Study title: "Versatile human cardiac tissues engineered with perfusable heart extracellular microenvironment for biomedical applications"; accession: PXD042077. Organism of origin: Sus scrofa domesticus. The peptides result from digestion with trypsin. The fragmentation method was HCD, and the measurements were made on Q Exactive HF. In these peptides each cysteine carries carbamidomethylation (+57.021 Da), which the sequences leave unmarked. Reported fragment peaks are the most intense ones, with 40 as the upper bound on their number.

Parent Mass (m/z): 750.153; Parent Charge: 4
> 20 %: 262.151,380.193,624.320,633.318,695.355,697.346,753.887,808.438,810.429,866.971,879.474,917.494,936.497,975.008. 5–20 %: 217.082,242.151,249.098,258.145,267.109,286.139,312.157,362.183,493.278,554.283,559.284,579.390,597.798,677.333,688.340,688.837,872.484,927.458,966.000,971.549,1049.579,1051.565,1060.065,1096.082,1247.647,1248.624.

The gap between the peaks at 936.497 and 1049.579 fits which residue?
It works out to 113.082, which fits leucine or isoleucine (L/I) (residue mass 113.084).

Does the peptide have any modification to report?
None.

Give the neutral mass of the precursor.
2996.583 Da, found by subtracting 1.00728 from the m/z and multiplying the difference by 4.

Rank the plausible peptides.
{"EHLLMALAGIDTLLIQASYTQRPAESR": 0.99}

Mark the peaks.
| m/z | ion |
|---|---|
| 262.151 | y2 |
| 559.284 | y5 |
| 554.283 | y9++ |
| 597.798 | y10++ |
| 633.318 | y11++ |
| 697.346 | y12++ |
| 753.887 | y13++ |
| 810.429 | y14++ |
| 917.494 | y16++ |
| 975.008 | y17++ |
| 1060.065 | y19++ |
| 267.109 | b2 |
| 380.193 | b3 |
| 493.278 | b4 |
| 624.320 | b5 |
| 695.355 | b6 |
| 808.438 | b7 |
| 879.474 | b8 |
| 936.497 | b9 |
| 1049.579 | b10 |
| 927.458 | y8-NH3 |
| 688.340 | y12-H2O++ |
| 688.837 | y12-NH3++ |
| 966.000 | y17-H2O++ |
| 249.098 | b2-H2O |
| 362.183 | b3-H2O |
| 1247.647 | b12-H2O |
| 217.082 | internal DT |
| 242.151 | internal IQ |
| 286.139 | internal GID |